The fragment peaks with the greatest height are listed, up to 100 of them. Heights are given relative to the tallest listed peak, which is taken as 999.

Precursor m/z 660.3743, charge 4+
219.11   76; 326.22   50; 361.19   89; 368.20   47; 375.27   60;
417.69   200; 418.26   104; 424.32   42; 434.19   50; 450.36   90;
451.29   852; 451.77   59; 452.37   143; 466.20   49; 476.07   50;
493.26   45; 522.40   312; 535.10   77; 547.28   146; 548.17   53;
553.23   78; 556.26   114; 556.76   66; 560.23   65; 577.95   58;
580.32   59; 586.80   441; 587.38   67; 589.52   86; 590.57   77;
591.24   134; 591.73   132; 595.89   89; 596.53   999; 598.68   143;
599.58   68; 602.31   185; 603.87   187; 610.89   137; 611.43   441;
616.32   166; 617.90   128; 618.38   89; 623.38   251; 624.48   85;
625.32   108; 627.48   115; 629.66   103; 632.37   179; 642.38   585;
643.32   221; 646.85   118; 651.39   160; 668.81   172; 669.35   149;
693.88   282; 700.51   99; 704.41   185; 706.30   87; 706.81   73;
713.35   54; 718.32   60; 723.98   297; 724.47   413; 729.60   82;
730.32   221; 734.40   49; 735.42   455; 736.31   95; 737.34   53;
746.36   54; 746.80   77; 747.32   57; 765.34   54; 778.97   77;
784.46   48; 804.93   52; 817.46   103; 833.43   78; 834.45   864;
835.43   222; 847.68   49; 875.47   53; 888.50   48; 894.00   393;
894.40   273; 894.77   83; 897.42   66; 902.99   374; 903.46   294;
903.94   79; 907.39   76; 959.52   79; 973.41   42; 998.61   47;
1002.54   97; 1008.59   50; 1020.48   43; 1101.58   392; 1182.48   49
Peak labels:
451.29  y1
522.40  y2
623.38  y3
804.93  y12(2+)
902.99  y14(2+)
493.26  b2
735.42  b4
834.45  b5
693.88  b10(2+)
894.00  y14-18(2+)
1002.54  a7
624.48  y3 iso1
736.31  b4 iso1
835.43  b5 iso1
Match: (+304.21)-MGLEVPVENIWTSALATAK(+304.21) (confidence 0.90)
Modifications: a TMTpro tag on the N-terminus and a TMTpro tag on K19
Monoisotopic mass: 2637.4697 Da
Backbone bonds with an ion: 8 of 18
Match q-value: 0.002
Protein: Putative NagD-like phosphatase, Actinobacterial subfamily (KY5_2994c, A0A291Q8Q6)
Organism: Streptomyces formicae
Precursor neutral mass: 2637.468 Da
Order taken from the database: M1-G2, L3-E4, P6-V7, E8-I10, W11-A16

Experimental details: The sample comes from Streptomyces formicae. Sample details: material: whole-cell biomass; medium: SFM agar; time: 5 days growth. The digesting enzyme was trypsin. Instrument: Orbitrap Eclipse; fragmentation: CID. Fragment tolerance: 0.5 m/z.